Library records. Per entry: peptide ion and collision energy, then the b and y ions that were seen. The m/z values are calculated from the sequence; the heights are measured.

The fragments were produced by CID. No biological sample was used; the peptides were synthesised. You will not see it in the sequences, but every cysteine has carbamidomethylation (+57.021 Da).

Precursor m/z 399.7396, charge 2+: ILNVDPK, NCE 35
147.113 = 2 <y1>,
227.175 = 30 <b2>,
244.166 = 86 <y2>,
286.656 = 1 <y5^2>,
341.218 = 8 <b3>,
343.198 = 1 <y6^2>,
359.193 = 3 <y3>,
440.287 = 4 <b4>,
458.261 = 7 <y4>,
555.314 = 82 <b5>,
572.304 = 100 <y5>,
652.366 = 1 <b6>,
685.388 = 11 <y6>

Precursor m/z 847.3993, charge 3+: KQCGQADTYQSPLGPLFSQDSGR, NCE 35
257.161 = 1 <b2>,
319.172 = 6 <y3>,
325.149 = 1 <y6^2>,
337.158 = 1 <b6^2>,
417.191 = 3 <b3>,
434.199 = 5 <y4>,
455.225 = 2 <y8^2>,
474.213 = 2 <b4>,
503.751 = 28 <y9^2>,
526.727 = 4 <b9^2>,
532.262 = 18 <y10^2>,
562.258 = 6 <y5>,
588.804 = 4 <y11^2>,
590.756 = 6 <b10^2>,
602.271 = 8 <b5>,
634.272 = 11 <b11^2>,
637.330 = 100 <y12^2>,
649.290 = 42 <y6>,
673.309 = 10 <b6>,
680.846 = 28 <y13^2>,
682.799 = 11 <b12^2>,
739.341 = 31 <b13^2>,
744.876 = 15 <y14^2>,
767.851 = 48 <b14^2>,
788.336 = 12 <b7>,
796.358 = 30 <y7>,
816.378 = 37 <b15^2>,
826.407 = 21 <y15^2>,
872.920 = 8 <b16^2>,
876.931 = 5 <y16^2>,
889.383 = 11 <b8>,
909.442 = 6 <y8>,
934.445 = 8 <y17^2>,
946.454 = 29 <b17^2>,
969.963 = 5 <y18^2>,
989.970 = 6 <b18^2>,
1006.495 = 69 <y9>,
1033.993 = 2 <y19^2>,
1052.447 = 16 <b9>,
1053.999 = 11 <b19^2>,
1062.503 = 6 <y20^2>,
1063.517 = 54 <y10>,
1111.513 = 13 <b20^2>,
1142.519 = 5 <y21^2>,
1155.029 = 4 <b21^2>,
1176.601 = 9 <y11>,
1180.505 = 24 <b10>,
1206.548 = 4 <y22^2>,
1267.537 = 33 <b11>,
1273.654 = 33 <y12>,
1360.686 = 8 <y13>,
1364.590 = 1 <b12>,
1477.674 = 9 <b13>,
1488.744 = 2 <y14>,
1534.695 = 9 <b14>,
1631.748 = 1 <b15>,
1744.832 = 1 <b16>

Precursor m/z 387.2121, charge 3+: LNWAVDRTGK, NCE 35
147.113 = 1 <y1>,
204.134 = 1 <y2>,
228.134 = 15 <b2>,
231.145 = 2 <y4^2>,
288.659 = 2 <y5^2>,
305.182 = 1 <y3>,
338.193 = 10 <y6^2>,
373.711 = 16 <y7^2>,
414.214 = 2 <b3>,
461.283 = 1 <y4>,
466.751 = 100 <y8^2>,
478.751 = 1 <b8^2>,
485.251 = 1 <b4>,
507.262 = 1 <b9^2>,
523.773 = 24 <y9^2>,
576.310 = 1 <y5>,
584.319 = 1 <b5>,
675.378 = 1 <y6>,
746.416 = 1 <y7>